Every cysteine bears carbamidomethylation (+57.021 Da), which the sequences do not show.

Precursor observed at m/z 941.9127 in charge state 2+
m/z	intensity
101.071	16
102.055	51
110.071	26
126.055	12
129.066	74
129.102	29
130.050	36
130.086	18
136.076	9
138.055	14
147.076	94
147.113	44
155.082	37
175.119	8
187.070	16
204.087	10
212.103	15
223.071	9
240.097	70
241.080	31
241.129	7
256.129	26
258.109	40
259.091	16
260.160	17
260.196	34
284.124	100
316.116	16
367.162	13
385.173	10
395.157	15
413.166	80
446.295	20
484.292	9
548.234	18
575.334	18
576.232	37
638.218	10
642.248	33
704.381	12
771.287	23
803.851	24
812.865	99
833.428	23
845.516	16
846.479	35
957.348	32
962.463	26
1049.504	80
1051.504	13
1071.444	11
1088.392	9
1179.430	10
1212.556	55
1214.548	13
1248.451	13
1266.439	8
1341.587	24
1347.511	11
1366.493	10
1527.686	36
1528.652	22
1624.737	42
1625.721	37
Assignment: EQPGEEYSEEEESVLK at M+1 (85%)
Modifications: none
Bonds covered: 12 of 15
Species: Homo sapiens
Peak annotations:
* 284.124 = internal PGE
* 812.865 = y14^2
* 413.166 = internal PGEE
* 1049.504 = y9
* 240.097 = b2-H2O
* 1212.556 = y10
* 102.055 = a1
* 147.113 = y1
* 1624.737 = y14
* 258.109 = b2
* 576.232 = internal PGEEY
* 155.082 = internal PG
* 1527.686 = y13
* 260.196 = y2
* 241.080 = b2-NH3
* 129.102 = y1-H2O
* 962.463 = y8
* 803.851 = y14-H2O^2
* 1341.587 = y11
* 833.428 = y7
* 446.295 = y4
* 130.086 = y1-NH3
* 575.334 = y5
* 259.091 = internal EE
* 101.071 = immonium Q
* 187.070 = internal GE
* 316.116 = internal GEE
* 395.157 = b4-NH3
* 704.381 = y6
* 136.076 = immonium Y

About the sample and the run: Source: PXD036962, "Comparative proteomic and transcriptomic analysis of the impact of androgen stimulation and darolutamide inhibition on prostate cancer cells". Species of origin: Homo sapiens. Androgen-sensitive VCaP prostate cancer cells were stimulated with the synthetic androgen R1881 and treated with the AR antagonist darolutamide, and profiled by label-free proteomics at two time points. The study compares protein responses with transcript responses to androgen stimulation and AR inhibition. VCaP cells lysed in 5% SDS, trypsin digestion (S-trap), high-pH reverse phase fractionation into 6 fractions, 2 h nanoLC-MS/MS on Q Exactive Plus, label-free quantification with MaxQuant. Enzyme: trypsin. MS/MS on Q Exactive Plus, fragmentation by HCD.